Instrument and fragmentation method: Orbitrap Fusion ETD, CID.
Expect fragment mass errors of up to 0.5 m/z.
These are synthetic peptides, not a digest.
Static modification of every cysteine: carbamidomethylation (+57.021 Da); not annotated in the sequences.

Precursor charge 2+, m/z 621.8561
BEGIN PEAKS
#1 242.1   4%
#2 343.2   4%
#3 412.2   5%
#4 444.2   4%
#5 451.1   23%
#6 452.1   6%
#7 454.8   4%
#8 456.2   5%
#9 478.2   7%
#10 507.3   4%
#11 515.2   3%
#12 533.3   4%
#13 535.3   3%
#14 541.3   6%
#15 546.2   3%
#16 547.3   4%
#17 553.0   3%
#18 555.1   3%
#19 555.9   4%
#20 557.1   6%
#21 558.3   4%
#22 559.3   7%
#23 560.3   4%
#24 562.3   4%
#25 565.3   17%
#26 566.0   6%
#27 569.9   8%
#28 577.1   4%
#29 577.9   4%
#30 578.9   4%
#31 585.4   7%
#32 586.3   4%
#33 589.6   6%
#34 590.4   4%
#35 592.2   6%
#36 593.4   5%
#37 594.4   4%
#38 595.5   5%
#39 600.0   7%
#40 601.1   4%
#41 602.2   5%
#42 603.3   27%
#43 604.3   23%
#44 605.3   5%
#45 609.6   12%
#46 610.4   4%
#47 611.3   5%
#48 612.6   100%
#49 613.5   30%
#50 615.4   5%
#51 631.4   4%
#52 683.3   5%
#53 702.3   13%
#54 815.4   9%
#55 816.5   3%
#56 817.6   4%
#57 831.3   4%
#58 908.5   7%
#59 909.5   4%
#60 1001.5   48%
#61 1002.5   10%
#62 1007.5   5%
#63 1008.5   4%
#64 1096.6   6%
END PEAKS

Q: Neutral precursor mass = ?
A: The expression (m/z − 1.00728) × 2 evaluates to 1241.698 Da.

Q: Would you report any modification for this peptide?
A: None.

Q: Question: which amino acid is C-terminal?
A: Lysine, symbol K.

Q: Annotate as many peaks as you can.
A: 612.6 prec-18^2, 1001.5 y9, 565.3 y10^2, 702.3 y6, 1002.5 y9 iso1, 815.4 y7, 541.3 b5, 1096.6 b10, 242.1 b2, 631.4 y5, 816.5 y7 iso1

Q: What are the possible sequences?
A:
1) IKGEIANQLEK - confident

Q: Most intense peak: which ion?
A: The signal at m/z 612.6 corresponds to prec-18^2, namely the whole peptide after loss of water.